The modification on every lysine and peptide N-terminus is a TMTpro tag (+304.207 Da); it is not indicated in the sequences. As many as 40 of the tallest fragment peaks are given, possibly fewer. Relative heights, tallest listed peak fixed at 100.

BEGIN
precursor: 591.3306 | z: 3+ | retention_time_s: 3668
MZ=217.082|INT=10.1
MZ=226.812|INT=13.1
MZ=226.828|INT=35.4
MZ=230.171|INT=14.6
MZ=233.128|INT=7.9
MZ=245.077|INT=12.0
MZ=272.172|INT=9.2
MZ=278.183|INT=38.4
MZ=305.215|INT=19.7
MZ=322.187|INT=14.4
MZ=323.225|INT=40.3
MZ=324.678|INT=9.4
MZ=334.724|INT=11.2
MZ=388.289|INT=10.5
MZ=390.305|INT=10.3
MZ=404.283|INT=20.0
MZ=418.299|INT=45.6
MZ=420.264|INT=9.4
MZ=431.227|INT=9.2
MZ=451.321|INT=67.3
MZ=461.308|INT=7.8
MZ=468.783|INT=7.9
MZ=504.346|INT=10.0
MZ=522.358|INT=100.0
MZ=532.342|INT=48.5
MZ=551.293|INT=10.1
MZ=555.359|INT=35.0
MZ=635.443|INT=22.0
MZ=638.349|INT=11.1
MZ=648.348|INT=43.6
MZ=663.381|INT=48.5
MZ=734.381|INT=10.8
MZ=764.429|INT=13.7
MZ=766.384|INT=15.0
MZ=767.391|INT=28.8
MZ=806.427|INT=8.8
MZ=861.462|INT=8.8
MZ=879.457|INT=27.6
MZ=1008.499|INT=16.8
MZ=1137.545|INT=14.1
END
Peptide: VGAMTDEEIAK
Confidence: 0.99
Elemental formula: C64[13C]14H132N14[15N]4O25S; Calculated monoisotopic mass: 1770.9683 Da; Mass error: +1.0 ppm; Intensity explained: 49%; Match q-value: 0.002; Protein's organism: Bdellovibrio bacteriovorus
Assignments:
y1 451.321
y2 522.358
y3 635.443
b1 404.283
b2 461.308
b3 532.342
b4 663.381
b5 764.429
b6 879.457
b7 1008.499
b8 1137.545
a3 504.346
int(TD) 217.082
int(DE) 245.077
intact tag 305.215

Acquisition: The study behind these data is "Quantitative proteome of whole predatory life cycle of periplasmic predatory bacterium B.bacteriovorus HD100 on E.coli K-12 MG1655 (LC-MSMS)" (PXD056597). Organism of origin: Bdellovibrio bacteriovorus HD100. The sample: strain: HD100 and K-12 MG1655; material: cell pellet; genotype: wild type; medium: Ca/HEPES buffer. The protease here was trypsin. The instrument in this experiment was Orbitrap Fusion Lumos.